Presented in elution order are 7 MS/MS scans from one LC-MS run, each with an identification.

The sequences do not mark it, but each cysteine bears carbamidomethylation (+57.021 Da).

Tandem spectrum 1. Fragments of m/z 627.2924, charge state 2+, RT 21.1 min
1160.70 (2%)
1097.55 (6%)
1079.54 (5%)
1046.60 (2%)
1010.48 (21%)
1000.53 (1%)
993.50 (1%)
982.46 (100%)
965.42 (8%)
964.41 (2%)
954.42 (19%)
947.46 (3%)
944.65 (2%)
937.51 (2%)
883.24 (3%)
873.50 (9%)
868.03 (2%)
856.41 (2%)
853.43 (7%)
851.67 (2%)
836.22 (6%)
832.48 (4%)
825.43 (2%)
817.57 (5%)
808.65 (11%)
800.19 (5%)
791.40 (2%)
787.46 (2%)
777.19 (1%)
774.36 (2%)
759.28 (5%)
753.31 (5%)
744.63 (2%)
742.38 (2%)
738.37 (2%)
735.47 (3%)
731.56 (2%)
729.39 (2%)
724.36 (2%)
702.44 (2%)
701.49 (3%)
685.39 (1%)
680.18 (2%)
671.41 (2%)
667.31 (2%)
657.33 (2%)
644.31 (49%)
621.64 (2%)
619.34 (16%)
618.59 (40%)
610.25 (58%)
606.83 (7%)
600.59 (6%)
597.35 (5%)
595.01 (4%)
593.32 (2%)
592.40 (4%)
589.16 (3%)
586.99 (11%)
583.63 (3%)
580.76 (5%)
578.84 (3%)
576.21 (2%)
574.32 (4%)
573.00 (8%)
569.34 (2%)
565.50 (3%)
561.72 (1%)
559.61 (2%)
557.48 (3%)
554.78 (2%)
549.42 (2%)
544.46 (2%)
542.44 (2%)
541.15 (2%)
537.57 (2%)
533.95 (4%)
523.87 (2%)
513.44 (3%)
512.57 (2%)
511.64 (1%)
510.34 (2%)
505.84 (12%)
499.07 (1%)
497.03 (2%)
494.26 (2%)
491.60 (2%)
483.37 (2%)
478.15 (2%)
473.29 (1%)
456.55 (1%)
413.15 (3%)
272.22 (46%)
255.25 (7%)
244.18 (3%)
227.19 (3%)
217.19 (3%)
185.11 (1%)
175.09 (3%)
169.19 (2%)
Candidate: SRHNDGWEPR
ID confidence: 99%
Runners-up: n/a
Peak labels: 175.09 [y1], 227.19 [b2-NH3], 244.18 [b2], 255.25 [y2-NH3], 272.22 [y2], 478.15 [b4-NH3], 505.84 [y8++], 569.34 [y4-H2O], 610.25 [b5], 618.59 [parent-H2O++], 644.31 [y5], 759.28 [y6], 825.43 [a7], 853.43 [b7], 856.41 [y7-NH3], 873.50 [y7], 954.42 [a8], 965.42 [b8-NH3], 982.46 [b8], 1010.48 [y8], 1079.54 [b9]

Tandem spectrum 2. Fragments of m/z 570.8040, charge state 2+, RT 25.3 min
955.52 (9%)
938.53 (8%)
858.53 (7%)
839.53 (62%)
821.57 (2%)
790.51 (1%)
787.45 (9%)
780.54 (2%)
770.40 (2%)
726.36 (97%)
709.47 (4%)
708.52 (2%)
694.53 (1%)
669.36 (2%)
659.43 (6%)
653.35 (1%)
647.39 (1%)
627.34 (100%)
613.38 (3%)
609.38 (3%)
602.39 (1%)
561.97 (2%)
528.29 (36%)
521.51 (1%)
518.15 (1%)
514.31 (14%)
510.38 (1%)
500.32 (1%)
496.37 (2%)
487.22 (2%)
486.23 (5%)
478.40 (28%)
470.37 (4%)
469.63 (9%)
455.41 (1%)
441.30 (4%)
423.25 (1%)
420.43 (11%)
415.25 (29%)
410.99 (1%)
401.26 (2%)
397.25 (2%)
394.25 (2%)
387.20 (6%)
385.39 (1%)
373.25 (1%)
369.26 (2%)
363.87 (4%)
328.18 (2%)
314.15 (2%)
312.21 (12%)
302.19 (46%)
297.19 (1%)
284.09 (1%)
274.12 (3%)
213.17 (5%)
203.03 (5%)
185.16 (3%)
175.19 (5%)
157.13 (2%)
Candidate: SDVLVVSEHR
ID confidence: 99%
Runners-up: n/a
Peak labels: 185.16 [b2-H2O], 203.03 [b2], 274.12 [a3], 302.19 [b3], 312.21 [y2], 363.87 [y6++], 387.20 [a4], 397.25 [b4-H2O], 415.25 [b4], 420.43 [y7++], 441.30 [y3], 469.63 [y8++], 486.23 [a5], 514.31 [b5], 528.29 [y4], 561.97 [parent-H2O++], 609.38 [y5-H2O], 613.38 [b6], 627.34 [y5], 709.47 [y6-NH3], 726.36 [y6], 839.53 [y7], 938.53 [y8]

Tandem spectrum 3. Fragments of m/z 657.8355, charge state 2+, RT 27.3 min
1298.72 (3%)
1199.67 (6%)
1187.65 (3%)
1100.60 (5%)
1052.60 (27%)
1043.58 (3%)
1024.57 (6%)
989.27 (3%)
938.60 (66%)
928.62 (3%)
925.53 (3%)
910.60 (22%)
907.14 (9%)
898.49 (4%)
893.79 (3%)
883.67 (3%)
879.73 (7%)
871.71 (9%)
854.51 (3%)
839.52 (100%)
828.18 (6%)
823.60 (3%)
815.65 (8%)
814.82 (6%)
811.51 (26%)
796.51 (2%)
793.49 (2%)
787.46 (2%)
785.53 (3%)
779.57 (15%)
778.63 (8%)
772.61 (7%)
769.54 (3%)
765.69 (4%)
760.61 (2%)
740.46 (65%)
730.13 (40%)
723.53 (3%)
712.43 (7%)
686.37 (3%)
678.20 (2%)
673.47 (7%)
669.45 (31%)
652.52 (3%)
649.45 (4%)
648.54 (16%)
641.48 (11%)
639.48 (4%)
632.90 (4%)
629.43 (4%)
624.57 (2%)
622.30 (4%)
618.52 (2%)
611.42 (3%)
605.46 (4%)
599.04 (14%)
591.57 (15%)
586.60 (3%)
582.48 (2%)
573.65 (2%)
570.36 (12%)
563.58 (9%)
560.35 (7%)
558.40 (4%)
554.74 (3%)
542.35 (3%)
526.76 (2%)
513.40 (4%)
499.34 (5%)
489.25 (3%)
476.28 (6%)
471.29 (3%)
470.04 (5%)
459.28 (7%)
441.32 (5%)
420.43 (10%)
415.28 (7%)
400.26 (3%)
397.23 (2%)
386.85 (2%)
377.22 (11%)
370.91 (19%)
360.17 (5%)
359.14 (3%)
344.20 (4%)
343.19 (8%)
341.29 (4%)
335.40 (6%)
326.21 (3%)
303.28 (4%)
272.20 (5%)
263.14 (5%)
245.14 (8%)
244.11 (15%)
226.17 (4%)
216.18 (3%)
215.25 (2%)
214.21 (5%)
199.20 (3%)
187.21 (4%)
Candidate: RNEVAVAVVNED
ID confidence: 99%
Runners-up: n/a
Peak labels: 263.14 [y2], 359.14 [y3-H2O], 360.17 [y3-NH3], 370.91 [b7++], 377.22 [y3], 400.26 [b3], 420.43 [b8++], 459.28 [y4-NH3], 471.29 [a4], 476.28 [y4], 499.34 [b4], 542.35 [a5], 570.36 [b5], 591.57 [b11++], 641.48 [a6], 669.45 [b6], 712.43 [a7], 740.46 [b7], 811.51 [a8], 839.52 [b8], 898.49 [y9-NH3], 910.60 [a9], 938.60 [b9], 1052.60 [b10]

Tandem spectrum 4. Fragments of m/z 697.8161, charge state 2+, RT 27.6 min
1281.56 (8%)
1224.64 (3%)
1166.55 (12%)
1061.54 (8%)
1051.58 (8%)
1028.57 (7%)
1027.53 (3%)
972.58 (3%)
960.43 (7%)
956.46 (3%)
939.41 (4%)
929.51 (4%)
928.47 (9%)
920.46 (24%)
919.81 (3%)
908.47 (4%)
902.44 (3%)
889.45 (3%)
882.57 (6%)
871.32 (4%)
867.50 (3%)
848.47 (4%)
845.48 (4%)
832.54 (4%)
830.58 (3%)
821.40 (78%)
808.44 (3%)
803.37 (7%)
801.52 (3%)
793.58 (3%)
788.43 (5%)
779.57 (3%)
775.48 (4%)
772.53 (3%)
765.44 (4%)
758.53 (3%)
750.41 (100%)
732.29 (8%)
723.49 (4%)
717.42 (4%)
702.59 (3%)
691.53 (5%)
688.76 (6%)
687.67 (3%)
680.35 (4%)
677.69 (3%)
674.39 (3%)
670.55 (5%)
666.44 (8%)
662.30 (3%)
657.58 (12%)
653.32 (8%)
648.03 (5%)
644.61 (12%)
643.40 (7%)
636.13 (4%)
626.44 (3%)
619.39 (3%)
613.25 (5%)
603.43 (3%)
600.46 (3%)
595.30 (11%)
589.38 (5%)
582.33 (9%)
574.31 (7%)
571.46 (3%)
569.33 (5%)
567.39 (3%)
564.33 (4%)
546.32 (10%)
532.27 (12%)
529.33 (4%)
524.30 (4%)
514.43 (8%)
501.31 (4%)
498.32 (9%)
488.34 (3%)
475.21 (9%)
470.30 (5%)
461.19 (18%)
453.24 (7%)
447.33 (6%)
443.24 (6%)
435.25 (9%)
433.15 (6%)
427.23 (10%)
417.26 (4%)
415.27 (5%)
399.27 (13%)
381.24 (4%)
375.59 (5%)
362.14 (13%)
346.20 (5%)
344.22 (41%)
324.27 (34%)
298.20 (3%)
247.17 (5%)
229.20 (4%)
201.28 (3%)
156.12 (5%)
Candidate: IDDMVAPAEEPAH
ID confidence: 99%
Runners-up: n/a
Peak labels: 156.12 [y1], 229.20 [b2], 324.27 [y3], 344.22 [b3], 435.25 [y4-H2O], 453.24 [y4], 475.21 [b4], 546.32 [a5], 564.33 [y5-H2O], 574.31 [b5], 582.33 [y5], 653.32 [y6], 732.29 [y7-H2O], 750.41 [y7], 803.37 [y8-H2O], 821.40 [y8], 902.44 [y9-H2O], 920.46 [y9], 1051.58 [y10], 1166.55 [y11], 1281.56 [y12]

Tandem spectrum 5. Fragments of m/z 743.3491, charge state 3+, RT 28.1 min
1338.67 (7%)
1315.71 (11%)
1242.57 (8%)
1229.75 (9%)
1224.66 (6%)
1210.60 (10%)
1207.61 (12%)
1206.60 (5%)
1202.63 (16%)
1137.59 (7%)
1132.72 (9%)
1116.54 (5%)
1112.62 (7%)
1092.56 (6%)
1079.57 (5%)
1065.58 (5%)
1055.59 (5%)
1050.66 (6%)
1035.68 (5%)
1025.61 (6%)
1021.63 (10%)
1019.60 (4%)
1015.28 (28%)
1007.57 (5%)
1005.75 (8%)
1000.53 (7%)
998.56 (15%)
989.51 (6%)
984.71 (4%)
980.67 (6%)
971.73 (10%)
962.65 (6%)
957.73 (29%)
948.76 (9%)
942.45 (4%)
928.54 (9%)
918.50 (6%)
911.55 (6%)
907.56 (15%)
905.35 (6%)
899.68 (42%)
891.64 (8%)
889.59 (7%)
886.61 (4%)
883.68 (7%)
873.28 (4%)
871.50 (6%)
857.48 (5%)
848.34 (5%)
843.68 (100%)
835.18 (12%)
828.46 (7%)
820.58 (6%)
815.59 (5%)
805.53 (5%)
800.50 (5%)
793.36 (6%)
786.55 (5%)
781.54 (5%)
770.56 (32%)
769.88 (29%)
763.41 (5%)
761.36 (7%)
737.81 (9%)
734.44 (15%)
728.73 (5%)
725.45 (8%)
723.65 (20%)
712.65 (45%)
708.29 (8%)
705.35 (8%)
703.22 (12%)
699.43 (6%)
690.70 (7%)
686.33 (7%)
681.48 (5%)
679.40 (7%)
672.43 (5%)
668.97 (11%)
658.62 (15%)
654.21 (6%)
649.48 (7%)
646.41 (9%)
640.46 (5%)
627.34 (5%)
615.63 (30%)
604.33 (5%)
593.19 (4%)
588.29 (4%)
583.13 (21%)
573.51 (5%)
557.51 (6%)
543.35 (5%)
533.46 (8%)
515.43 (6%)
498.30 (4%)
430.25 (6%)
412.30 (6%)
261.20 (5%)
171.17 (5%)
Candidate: AGADDLFDSGDVHAGTEAARPR
ID confidence: 99%
Runners-up: n/a
Peak labels: 430.25 [b5], 543.35 [b6], 583.13 [y11++], 640.46 [y12++], 668.97 [y13++], 686.33 [b14++], 699.43 [y6], 712.65 [y14++], 769.88 [y15++], 800.50 [y7], 843.68 [y16++], 857.48 [y8], 899.68 [y17++], 928.54 [y9], 957.73 [y18++], 1015.28 [y19++], 1050.66 [y20++], 1065.58 [y10]

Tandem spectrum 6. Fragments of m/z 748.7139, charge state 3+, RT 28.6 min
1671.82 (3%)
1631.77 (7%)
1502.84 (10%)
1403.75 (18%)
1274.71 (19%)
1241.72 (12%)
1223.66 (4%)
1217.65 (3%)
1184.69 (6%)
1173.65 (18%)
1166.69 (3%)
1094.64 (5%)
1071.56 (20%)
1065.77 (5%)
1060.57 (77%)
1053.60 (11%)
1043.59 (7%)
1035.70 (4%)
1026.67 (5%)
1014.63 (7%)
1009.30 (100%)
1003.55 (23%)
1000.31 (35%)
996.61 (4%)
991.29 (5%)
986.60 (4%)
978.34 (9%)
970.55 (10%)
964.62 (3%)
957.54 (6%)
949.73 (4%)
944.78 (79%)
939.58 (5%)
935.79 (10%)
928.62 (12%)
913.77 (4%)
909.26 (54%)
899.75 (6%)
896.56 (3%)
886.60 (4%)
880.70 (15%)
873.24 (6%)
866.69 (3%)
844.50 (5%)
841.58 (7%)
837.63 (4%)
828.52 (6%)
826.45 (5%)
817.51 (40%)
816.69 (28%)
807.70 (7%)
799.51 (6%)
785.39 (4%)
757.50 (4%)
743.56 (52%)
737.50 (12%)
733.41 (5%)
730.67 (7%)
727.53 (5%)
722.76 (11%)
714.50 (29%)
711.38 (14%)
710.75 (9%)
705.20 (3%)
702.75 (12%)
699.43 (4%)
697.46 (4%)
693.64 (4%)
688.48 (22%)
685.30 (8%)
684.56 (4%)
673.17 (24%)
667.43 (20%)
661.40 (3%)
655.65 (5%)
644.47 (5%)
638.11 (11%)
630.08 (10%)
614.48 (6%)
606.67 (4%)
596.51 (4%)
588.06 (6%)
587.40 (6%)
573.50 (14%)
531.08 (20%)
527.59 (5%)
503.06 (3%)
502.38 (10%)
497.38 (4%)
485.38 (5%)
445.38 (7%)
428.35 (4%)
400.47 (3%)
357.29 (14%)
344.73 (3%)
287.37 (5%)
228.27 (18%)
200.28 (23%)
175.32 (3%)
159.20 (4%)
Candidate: NLEAGKEVETLGWEDKQAAR
ID confidence: 99%
Runners-up: n/a
Peak labels: 175.32 [y1], 200.28 [a2], 228.27 [b2], 287.37 [y5++], 344.73 [y6++], 357.29 [b3], 445.38 [y4], 485.38 [b5], 502.38 [y8++], 531.08 [y9++], 573.50 [y5], 630.08 [y17+++], 638.11 [y11++], 673.17 [y18+++], 688.48 [y6], 702.75 [y12++], 710.75 [y19+++], 714.50 [b13++], 799.51 [y7-H2O], 816.69 [y14++], 817.51 [y7], 841.58 [b8], 880.70 [y15++], 909.26 [y16++], 944.78 [y17++], 964.62 [b17++], 970.55 [b9], 986.60 [y8-NH3], 1000.31 [b18++], 1003.55 [y8], 1009.30 [y18++], 1035.70 [b19++], 1053.60 [b10-H2O], 1060.57 [y9], 1065.77 [y19++], 1071.56 [b10], 1166.69 [b11-H2O], 1173.65 [y10], 1184.69 [b11], 1223.66 [b12-H2O], 1241.72 [b12], 1274.71 [y11], 1403.75 [y12], 1502.84 [y13], 1631.77 [y14], 1671.82 [b15]

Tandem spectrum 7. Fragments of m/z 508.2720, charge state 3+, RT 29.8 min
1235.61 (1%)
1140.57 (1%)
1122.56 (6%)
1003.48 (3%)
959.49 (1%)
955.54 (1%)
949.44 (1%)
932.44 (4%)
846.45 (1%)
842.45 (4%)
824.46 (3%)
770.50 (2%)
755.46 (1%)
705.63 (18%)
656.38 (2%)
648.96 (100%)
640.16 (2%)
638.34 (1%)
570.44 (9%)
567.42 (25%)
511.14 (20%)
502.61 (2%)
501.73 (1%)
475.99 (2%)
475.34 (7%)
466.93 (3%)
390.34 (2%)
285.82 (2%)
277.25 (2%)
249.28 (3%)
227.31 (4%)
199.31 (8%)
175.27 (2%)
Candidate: LLYLAPNERYDR
ID confidence: 99%
Runners-up: n/a
Peak labels: 175.27 [y1], 199.31 [a2], 227.31 [b2], 390.34 [b3], 511.14 [y8++], 567.42 [y9++], 648.96 [y10++], 705.63 [y11++], 932.44 [y7-NH3], 1003.48 [y8-NH3]

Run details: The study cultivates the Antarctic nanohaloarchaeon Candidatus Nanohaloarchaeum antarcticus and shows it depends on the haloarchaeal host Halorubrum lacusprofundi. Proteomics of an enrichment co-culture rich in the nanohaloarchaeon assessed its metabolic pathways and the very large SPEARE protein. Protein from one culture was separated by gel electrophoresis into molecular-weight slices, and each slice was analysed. Recorded for this sample: run type: fraction series; organism: Candidatus Nanohaloarchaeum antarcticus with Halorubrum lacusprofundi (enrichment co-culture); material: cells (whole cell protein extract); extract: SDS-PAGE gel slice, in-gel trypsin digest; fraction: gel slice below 52 kDa. The protease used was trypsin. For these measurements the instrument was Orbitrap Fusion Lumos. The fragment scans are low resolution (about ±0.5 m/z).